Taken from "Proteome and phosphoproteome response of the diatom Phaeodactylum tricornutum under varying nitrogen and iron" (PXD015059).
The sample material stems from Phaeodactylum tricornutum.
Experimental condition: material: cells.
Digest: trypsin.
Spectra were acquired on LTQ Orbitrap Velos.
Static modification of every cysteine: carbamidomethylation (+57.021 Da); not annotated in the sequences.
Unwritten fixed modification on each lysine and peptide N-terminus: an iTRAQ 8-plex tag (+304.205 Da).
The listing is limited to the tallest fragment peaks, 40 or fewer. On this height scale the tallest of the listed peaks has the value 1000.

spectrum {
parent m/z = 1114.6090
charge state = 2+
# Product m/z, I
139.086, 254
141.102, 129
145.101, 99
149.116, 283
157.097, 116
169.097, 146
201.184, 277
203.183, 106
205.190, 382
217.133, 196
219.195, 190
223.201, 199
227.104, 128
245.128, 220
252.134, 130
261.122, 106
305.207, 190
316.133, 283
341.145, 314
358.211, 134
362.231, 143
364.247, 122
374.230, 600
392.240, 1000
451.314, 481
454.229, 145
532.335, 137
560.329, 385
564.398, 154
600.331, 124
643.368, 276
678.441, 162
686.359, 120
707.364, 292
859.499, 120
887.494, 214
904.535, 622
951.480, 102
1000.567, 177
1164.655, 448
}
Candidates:
* SPAM(+15.99)PFLPYPENLK (almost certain)
Formula: C90[13C]14H162N22[15N]2O27S; Calculated monoisotopic mass: 2227.2172 Da; Precursor mass error: -6.2 ppm; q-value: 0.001; Source protein: Protein fucoxanthin chlorophyll a/c protein (Lhcr12, B7FQE0); Residues: 35-48; Organism: Phaeodactylum tricornutum; Measured neutral mass: 2227.203 Da
Peak assignments:
| m/z | ion |
|---|---|
| 141.10 | int. PA-CO |
| 169.10 | int. PA |
| 217.13 | int. PF-CO |
| 245.13 | int. PF |
| 261.12 | int. PY |
| 341.15 | int. PEN |
| 358.21 | int. PFL |
| 364.25 | a1+ |
| 392.24 | b1+ |
| 451.31 | y1+ |
| 454.23 | int. PENL |
| 532.34 | a3+ |
| 560.33 | b3+ |
| 564.40 | y2+ |
| 643.37 | b4-CH4SO+ |
| 678.44 | y3+ |
| 707.36 | b4+ |
| 887.49 | y5-NH3+ |
| 904.54 | y5+ |
| 951.48 | b6+ |
| 1000.57 | b7-CH4SO+ |
| 1164.66 | y7+ |